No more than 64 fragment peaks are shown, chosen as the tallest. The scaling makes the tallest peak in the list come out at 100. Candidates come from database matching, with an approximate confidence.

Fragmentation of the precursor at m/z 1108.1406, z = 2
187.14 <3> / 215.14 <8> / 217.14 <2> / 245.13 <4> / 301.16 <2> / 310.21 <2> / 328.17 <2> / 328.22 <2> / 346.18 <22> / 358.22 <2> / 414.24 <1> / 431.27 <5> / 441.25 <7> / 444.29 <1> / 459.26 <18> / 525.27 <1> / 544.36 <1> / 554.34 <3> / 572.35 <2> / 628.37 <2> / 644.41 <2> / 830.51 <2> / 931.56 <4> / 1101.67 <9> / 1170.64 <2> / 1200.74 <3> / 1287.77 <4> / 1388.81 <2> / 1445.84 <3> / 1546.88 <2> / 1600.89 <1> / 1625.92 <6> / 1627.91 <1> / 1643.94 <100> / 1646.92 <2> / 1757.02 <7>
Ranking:
- TIMLIPTGTSVGLTSVSLGVIR 99%
Modifications: none
Molecular formula: C98H175N25O30S
Monoisotopic mass: 2214.2657 Da
Precursor error: +0.4 ppm
Assignments: 187.14 (a2), 215.14 (b2), 217.14 (internal-IM-CO), 245.13 (internal-IM), 328.17 (b3-H2O), 346.18 (b3), 358.22 (internal-IML), 431.27 (a4), 441.25 (b4-H2O), 444.29 (y4), 459.26 (b4), 544.36 (a5), 554.34 (b5-H2O), 572.35 (b5), 644.41 (y6), 830.51 (y8), 931.56 (y9), 1101.67 (y11), 1200.74 (y12), 1287.77 (y13), 1388.81 (y14), 1445.84 (y15), 1546.88 (y16), 1625.92 (y17-H2O), 1643.94 (y17), 1757.02 (y18)

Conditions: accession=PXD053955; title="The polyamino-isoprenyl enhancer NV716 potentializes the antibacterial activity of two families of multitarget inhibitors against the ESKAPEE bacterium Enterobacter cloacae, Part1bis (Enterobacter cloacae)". The specimen is from Enterobacter cloacae. Proteolysis: trypsin. Mass spectrometer: Q Exactive Plus. These are deconvoluted peaks, so an ion of higher charge, the precursor included, can appear at its 1+ m/z.